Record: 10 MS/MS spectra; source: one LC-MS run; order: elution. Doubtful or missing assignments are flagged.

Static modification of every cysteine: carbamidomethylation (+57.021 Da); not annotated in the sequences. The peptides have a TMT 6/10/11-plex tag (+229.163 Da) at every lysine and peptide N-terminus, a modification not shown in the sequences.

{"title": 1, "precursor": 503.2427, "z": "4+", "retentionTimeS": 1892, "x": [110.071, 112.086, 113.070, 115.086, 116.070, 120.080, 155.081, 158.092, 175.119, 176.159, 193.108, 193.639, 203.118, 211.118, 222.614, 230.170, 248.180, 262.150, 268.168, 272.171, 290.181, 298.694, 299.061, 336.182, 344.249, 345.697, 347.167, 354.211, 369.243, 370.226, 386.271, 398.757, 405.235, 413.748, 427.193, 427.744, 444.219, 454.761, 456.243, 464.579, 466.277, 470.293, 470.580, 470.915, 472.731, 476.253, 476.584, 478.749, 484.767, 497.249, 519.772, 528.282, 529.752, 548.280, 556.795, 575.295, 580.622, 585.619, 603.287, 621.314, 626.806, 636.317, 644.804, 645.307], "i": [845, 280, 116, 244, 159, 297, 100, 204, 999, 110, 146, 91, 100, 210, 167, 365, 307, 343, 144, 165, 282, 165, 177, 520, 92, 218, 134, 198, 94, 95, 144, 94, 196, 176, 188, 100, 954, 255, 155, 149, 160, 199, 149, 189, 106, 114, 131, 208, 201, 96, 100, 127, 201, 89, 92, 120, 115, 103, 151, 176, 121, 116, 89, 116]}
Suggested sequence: RTHT(ph)FNSGEARPGDR [85%]; RT(ph)HTFNSGEARPGDR [10%]
What each peak is, taking the likeliest candidate: 175.119 (y1+), 444.219 (y4+), 110.071 (imm H), 336.182 (y6++), 230.170 (cleaved tag), 120.080 (imm F), 112.086 (imm R-NH3), 478.749 (parent-H3PO4++++), 158.092 (y1-NH3+), 484.767 (b6-H3PO4++), 529.752 (y10++), 470.293 (b2-NH3+), 354.211 (b4-H3PO4++), 427.193 (y4-NH3+), 621.314 (b9-H3PO4++), 222.614 (y4++), 603.287 (y11++), 386.271 (b1+), 347.167 (y3+), 528.282 (b7-H3PO4++), 645.307 (y12-H3PO4++ M+1), 472.731 (y9++), 427.744 (b5-H3PO4++), 155.081 (int PG), 556.795 (b8-H3PO4++), 193.639 (b1++), 644.804 (y12-H3PO4++)

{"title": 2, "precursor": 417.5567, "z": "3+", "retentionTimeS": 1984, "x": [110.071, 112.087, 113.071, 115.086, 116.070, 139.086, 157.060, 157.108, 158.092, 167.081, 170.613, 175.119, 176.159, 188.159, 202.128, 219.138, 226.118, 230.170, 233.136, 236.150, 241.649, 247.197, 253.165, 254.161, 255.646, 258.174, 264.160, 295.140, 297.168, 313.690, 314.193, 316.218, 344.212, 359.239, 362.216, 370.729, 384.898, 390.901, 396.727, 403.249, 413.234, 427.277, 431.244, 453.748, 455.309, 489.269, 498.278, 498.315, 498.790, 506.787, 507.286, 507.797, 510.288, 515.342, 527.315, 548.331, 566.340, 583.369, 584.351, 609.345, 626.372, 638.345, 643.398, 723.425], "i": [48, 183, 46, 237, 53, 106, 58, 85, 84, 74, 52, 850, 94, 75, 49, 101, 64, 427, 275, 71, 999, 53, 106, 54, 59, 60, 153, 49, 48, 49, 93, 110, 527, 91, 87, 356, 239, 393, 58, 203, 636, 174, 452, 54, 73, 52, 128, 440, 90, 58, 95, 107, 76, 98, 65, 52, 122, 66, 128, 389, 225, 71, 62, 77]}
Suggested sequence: NS(ph)PQALRR [99%]
What each peak is: 175.119 (y1+), 413.234 (b2-H3PO4+), 344.212 (b1+), 498.315 (y4-NH3+), 230.170 (cleaved tag), 370.729 (y6++), 384.898 (parent-H3PO4+++), 626.372 (y5-NH3+), 112.087 (imm R-NH3), 427.277 (y3-NH3+), 566.340 (int PQALR), 316.218 (a1+), 515.342 (y4+), 314.193 (y2-NH3+), 362.216 (y6-NH3++), 157.108 (y1-H2O+), 158.092 (y1-NH3+), 723.425 (y6-NH3+), 510.288 (b3-H3PO4+), 638.345 (b4-H3PO4+), 226.118 (int PQ), 643.398 (y5+), 258.174 (y4++), 313.690 (y5-NH3++)

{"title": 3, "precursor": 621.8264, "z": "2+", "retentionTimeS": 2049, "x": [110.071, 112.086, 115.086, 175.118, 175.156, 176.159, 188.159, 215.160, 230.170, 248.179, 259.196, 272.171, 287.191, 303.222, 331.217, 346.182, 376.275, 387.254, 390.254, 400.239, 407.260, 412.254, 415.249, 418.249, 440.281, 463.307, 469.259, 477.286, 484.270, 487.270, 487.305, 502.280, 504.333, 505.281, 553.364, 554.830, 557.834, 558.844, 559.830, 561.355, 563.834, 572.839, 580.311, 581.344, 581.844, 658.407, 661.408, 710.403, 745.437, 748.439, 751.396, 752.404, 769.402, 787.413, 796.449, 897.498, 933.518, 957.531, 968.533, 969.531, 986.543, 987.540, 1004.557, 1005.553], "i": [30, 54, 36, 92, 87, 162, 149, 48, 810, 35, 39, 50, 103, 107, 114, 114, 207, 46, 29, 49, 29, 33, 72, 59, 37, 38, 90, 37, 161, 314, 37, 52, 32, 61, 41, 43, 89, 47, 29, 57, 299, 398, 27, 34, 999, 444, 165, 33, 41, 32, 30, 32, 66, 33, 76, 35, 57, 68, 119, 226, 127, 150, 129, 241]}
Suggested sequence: TSS(ph)PGQK [75%]; TS(ph)SPGQK [20%]
What each peak is, taking the likeliest candidate: 230.170 (cleaved tag), 658.407 (y4+), 572.839 (parent-H3PO4++), 487.270 (b3-H3PO4+), 376.275 (y1+), 331.217 (b1+), 303.222 (a1+), 769.402 (b6-H3PO4+), 418.249 (b2+), 561.355 (y3+), 400.239 (b2-H2O+), 487.305 (y2-NH3+), 504.333 (y2+), 390.254 (a2+)

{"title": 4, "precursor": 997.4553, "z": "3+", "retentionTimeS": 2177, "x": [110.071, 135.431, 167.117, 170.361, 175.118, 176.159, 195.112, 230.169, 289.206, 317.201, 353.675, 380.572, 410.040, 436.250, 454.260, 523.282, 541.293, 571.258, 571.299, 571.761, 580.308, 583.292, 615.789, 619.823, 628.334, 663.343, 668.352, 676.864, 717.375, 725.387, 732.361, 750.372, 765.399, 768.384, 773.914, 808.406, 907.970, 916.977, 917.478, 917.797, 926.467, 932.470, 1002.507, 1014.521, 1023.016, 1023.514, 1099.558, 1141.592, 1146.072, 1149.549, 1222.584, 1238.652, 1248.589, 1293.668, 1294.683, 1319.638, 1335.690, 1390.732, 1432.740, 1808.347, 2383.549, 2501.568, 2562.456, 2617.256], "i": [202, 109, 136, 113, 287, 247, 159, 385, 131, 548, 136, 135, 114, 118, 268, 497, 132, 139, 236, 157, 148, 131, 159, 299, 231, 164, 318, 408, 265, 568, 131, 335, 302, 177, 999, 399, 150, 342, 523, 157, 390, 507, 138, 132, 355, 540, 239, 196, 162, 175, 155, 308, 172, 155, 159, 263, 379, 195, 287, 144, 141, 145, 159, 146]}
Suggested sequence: SHSGT(ph)S(ph)PDNTAPPPPPPRPQPSHSR [65%]; SHSGTS(ph)PDNT(ph)APPPPPPRPQPSHSR [20%]; SHS(ph)GTS(ph)PDNTAPPPPPPRPQPSHSR [10%]
What each peak is, taking the likeliest candidate: 773.914 (y14++), 725.387 (y13++), 317.201 (b1+), 1023.514 (y19++ M+1), 917.478 (y17++ M+1), 523.282 (b3-H2O+), 676.864 (y12++), 808.406 (y7+), 230.169 (cleaved tag), 1335.690 (y12-NH3+), 1023.016 (y19++), 916.977 (y17++), 668.352 (y12-NH3++), 765.399 (y14-NH3++), 619.823 (y11-NH3++), 1432.740 (y13-NH3+), 175.118 (y1+), 454.260 (b2+), 571.299 (y10-NH3++), 628.334 (y11++), 110.071 (imm H), 1141.592 (y10-NH3+), 195.112 (int PP), 907.970 (y17-H2O++), 580.308 (b4-H2O+), 167.117 (int PP-CO), 541.293 (b3+), 583.292 (y5+), 289.206 (a1+), 436.250 (b2-H2O+)

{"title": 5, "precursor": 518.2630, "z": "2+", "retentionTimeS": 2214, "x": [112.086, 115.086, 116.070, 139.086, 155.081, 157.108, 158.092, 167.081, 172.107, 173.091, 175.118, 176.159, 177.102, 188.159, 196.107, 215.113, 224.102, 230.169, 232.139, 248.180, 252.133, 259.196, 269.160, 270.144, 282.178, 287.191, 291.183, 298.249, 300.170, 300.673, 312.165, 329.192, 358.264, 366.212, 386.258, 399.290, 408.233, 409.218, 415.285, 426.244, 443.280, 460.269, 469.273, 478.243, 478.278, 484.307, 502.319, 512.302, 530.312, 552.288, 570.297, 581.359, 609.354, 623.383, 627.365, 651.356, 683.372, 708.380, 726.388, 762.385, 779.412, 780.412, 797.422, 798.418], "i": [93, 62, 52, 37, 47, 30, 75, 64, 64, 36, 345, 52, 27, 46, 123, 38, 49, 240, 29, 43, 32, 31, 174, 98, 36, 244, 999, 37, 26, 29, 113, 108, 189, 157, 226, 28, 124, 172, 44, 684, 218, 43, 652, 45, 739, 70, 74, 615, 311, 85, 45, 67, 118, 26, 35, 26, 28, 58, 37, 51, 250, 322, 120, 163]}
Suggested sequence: GVGS(ph)PPGR [99%]
What each peak is: 426.244 (y4+), 469.273 (parent-H3PO4++), 512.302 (b4-H3PO4+), 175.118 (y1+), 287.191 (b1+), 230.169 (cleaved tag), 386.258 (b2+), 443.280 (b3+), 358.264 (a2+), 409.218 (y4-NH3+), 408.233 (y4-H2O+), 609.354 (b5-H3PO4+), 312.165 (y3-NH3+), 329.192 (y3+), 112.086 (imm R-NH3), 552.288 (y6-H3PO4+), 158.092 (y1-NH3+), 155.081 (int PG), 415.285 (a3+), 215.113 (y2-NH3+), 252.133 (int PPG), 259.196 (a1+), 157.108 (y1-H2O+), 232.139 (y2+), 651.356 (y7-H3PO4+)

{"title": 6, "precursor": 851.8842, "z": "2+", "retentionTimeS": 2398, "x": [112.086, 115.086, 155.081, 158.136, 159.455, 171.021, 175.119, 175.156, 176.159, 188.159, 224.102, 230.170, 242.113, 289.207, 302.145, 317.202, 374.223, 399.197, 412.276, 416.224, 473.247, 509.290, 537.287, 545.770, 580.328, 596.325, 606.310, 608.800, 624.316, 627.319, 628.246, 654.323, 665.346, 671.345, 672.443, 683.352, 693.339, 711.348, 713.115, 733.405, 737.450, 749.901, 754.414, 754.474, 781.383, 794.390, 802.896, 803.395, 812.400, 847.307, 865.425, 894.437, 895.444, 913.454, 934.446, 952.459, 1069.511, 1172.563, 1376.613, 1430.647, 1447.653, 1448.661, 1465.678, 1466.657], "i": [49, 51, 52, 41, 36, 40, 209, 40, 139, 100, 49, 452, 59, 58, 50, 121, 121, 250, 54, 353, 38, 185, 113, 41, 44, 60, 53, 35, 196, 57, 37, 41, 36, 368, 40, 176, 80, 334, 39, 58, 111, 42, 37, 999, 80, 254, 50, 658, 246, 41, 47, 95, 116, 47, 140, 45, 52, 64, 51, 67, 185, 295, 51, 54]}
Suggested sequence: SGYSSPGS(ph)PGTPGSR [98%]
What each peak is: 230.170 (cleaved tag), 671.345 (y7+), 416.224 (y4+), 711.348 (b5+), 399.197 (y4-NH3+), 175.119 (y1+), 624.316 (b4+), 509.290 (a3+), 683.352 (a5+), 934.446 (b8-H3PO4+), 317.202 (b1+), 374.223 (b2+), 537.287 (b3+), 894.437 (y10-H3PO4+), 693.339 (b5-H2O+), 596.325 (a4+), 242.113 (int SPG), 289.207 (a1+), 606.310 (b4-H2O+), 302.145 (y3-NH3+), 802.896 (parent-H3PO4++), 224.102 (int SPG-H2O), 112.086 (imm R-NH3), 865.425 (b7+), 654.323 (y7-NH3+)

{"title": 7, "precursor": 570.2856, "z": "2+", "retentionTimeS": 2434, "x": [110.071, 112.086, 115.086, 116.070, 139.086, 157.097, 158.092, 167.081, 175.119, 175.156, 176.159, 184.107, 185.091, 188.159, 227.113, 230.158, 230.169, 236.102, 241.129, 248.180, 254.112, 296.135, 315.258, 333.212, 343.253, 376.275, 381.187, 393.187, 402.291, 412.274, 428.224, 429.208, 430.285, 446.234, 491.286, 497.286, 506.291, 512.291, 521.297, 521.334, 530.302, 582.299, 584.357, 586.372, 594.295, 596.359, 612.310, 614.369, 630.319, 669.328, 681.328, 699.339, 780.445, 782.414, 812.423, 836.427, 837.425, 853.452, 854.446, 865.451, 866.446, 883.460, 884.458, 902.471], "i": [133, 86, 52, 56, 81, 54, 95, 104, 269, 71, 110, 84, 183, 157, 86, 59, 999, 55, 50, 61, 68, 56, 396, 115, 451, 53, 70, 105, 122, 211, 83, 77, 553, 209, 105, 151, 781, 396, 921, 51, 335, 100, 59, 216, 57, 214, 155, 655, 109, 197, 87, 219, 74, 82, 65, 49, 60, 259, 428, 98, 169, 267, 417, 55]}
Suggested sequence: LSPS(ph)PSSR [80%]; LS(ph)PSPSSR [10%]
What each peak is, taking the likeliest candidate: 230.169 (cleaved tag), 521.297 (parent-H3PO4++), 430.285 (b2+), 343.253 (b1+), 315.258 (a1+), 175.119 (y1+), 699.339 (y7-H3PO4+), 596.359 (b4-H3PO4+), 412.274 (b2-H2O+), 446.234 (y4+), 612.310 (y6-H3PO4+), 402.291 (a2+), 158.092 (y1-NH3+), 112.086 (imm R-NH3), 428.224 (y4-H2O+), 429.208 (y4-NH3+), 780.445 (b6-H3PO4+)

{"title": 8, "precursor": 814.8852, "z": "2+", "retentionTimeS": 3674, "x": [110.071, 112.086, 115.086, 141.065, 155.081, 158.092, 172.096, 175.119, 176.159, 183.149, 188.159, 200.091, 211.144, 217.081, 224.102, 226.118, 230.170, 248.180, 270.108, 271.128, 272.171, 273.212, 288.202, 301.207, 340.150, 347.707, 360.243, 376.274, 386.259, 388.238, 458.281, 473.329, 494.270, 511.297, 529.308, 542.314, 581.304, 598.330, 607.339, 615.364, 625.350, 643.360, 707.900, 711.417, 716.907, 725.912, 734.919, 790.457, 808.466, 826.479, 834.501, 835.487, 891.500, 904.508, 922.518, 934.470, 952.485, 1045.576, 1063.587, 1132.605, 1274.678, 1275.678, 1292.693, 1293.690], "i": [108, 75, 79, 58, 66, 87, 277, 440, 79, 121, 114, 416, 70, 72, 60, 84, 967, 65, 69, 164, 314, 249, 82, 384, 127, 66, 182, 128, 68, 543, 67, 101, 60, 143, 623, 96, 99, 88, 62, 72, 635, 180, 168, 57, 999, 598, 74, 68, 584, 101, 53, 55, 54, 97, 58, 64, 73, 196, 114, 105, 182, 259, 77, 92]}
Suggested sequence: ASPGT(ph)PLS(ph)PGSLR [80%]; ASPGT(ph)PLSPGS(ph)LR [15%]
What each peak is, taking the likeliest candidate: 230.170 (cleaved tag), 625.350 (b5-H3PO4+), 529.308 (y5+), 808.466 (y8-H3PO4+), 388.238 (b2+), 175.119 (y1+), 301.207 (b1+), 273.212 (a1+), 360.243 (a2+), 511.297 (y5-H2O+), 542.314 (b4+), 598.330 (y6-H3PO4+), 158.092 (y1-NH3+), 288.202 (y2+), 112.086 (imm R-NH3), 711.417 (y7-H3PO4+), 835.487 (b7-H3PO4+)

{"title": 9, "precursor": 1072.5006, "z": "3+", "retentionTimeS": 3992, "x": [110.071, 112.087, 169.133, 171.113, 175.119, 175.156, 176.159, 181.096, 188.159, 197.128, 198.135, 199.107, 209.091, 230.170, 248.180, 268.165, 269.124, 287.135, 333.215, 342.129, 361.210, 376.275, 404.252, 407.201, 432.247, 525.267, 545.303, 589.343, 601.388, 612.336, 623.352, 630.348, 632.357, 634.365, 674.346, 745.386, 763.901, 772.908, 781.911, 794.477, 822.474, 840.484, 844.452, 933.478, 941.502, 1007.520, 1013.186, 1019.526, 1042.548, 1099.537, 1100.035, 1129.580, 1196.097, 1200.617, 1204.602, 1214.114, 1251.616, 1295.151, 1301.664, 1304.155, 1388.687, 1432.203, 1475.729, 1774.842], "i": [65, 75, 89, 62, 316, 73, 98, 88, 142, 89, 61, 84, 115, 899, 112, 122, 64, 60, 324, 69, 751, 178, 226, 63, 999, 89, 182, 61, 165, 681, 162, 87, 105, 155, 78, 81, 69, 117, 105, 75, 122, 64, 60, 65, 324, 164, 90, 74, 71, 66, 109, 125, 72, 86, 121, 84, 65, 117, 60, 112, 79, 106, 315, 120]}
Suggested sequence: MAPT(ph)PIPTRS(ph)PSDSSTASTPVAEQIER [50%]; MAPT(ph)PIPTRSPS(ph)DSSTASTPVAEQIER [10%]; MAPT(ph)PIPT(ph)RSPSDSSTASTPVAEQIER [10%]; MAPTPIPTRS(ph)PS(ph)DSSTASTPVAEQIER [5%]
What each peak is, taking the likeliest candidate: 432.247 (b2+), 230.170 (cleaved tag), 361.210 (b1+), 612.336 (b4-H3PO4+), 941.502 (y8+), 333.215 (a1+), 175.119 (y1+), 1475.729 (y14+), 404.252 (a2+), 545.303 (y4+), 1129.580 (y10+), 822.474 (b6-H3PO4+), 268.165 (int PVA), 1204.602 (y23-H3PO4++), 1774.842 (y17+), 1100.035 (y21-H3PO4++ M+1), 169.133 (int PV-CO), 197.128 (int PV), 525.267 (int PVAEQ), 181.096 (int PT-H2O), 1200.617 (y11+), 199.107 (int PT), 745.386 (y6+), 1388.687 (y13+), 674.346 (y5+), 112.087 (imm R-NH3), 1042.548 (y9+), 1099.537 (y21-H3PO4++), 171.113 (int VA), 287.135 (y2-NH3+), 1301.664 (y12+), 844.452 (y7+)

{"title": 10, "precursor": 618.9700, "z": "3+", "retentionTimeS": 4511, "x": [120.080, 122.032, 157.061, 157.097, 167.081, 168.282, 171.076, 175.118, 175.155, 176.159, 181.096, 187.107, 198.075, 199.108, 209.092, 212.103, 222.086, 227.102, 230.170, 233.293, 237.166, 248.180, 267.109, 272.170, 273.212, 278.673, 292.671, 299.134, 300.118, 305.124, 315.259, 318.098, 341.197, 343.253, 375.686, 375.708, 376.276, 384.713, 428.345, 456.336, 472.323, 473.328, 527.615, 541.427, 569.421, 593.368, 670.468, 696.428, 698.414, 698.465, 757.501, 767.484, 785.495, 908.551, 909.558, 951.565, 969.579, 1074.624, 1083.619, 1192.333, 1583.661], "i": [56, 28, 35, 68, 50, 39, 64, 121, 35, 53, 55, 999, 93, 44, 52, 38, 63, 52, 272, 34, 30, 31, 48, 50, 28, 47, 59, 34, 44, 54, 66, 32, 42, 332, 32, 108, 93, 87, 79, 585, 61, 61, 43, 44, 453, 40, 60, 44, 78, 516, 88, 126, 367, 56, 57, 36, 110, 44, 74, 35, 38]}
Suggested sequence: LIIESPSNTSS(ph)TEPA [30%]; LIIESPSNTS(ph)STEPA [30%]; LIIESPSNTSST(ph)EPA [20%]; LIIESPSNT(ph)SSTEPA [20%]
What each peak is, taking the likeliest candidate: 187.107 (y2+), 456.336 (b2+), 698.465 (b4+), 569.421 (b3+), 785.495 (b5+), 343.253 (b1+), 230.170 (cleaved tag), 767.484 (b5-H2O+), 969.579 (b7+), 757.501 (a5+), 428.345 (a2+), 1083.619 (b8+), 315.259 (a1+), 670.468 (a4+), 209.092 (int EP-H2O), 227.102 (int EP), 199.108 (int EP-CO), 541.427 (a3+), 951.565 (b7-H2O+), 299.134 (int PSN)

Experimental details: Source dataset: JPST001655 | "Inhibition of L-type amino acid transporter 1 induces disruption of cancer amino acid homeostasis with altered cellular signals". organism=Homo sapiens. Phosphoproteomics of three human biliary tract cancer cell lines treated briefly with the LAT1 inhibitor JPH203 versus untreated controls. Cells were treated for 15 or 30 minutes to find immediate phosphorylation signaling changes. Recorded for this sample: material: biliary tract cancer cells; strain: KKU-055; time: 30 min; extract: Fe(III)-IMAC phosphopeptide enrichment. Enzymatic digestion was performed using trypsin. The data come from Q Exactive.